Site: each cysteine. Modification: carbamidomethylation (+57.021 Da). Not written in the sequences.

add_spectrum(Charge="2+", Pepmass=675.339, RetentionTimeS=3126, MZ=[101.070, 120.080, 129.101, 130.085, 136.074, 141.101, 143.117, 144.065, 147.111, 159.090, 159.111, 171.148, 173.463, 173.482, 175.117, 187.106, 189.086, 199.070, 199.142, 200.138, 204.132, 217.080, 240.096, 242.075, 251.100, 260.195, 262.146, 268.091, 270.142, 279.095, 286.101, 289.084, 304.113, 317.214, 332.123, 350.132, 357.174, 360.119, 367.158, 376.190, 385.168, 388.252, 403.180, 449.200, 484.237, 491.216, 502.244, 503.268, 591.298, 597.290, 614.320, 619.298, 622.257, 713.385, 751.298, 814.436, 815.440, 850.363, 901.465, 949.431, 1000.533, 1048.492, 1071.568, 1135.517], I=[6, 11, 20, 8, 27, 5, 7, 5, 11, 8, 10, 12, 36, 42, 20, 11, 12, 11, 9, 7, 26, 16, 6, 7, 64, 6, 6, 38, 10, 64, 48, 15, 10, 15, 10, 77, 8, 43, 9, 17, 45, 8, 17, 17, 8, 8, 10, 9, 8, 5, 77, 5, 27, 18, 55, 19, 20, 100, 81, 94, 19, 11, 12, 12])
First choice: DYAVSTVPVQDR (99%)
Modified residues: none
Molecular formula: C58H92N16O21
Share of listed intensity explained: 36%
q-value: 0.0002
Source protein: N(G),N(G)-dimethylarginine dimethylaminohydrolase 1 (ROHU_029844, A0A498M2T9)
Organism: Labeo rohita
Peak assignments:
- Imm-Q, 101.07
- Imm-Y, 136.07
- y1, 175.12
- a2, 251.10
- b2, 279.10
- b3-H2O, 332.12
- b3, 350.13
- b4, 449.20
- y5-NH3, 597.29
- y5, 614.32
- y6, 713.39
- y7, 814.44
- y8, 901.47
- y9, 1000.53
- y10, 1071.57
Probable co-eluting peptide: DTSVVVEMDNSR, charge 2, m/z 676.31; its peaks: b2 217.08, y2 262.15, b3 304.11, y3 376.19, b4 403.18, y4 491.22, b5 502.24, y5 622.26, y6 751.30, y7 850.36, y8 949.43, y9 1048.49

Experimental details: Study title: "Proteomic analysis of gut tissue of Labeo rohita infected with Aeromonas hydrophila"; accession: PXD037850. The sample was taken from Labeo rohita. Experimental condition: material: intestine tissue; treatment: vehicle (PBS injection); time: 48 hours post infection. For digestion, trypsin was used. Mass spectrometer: Orbitrap Fusion. Fragmentation method: HCD.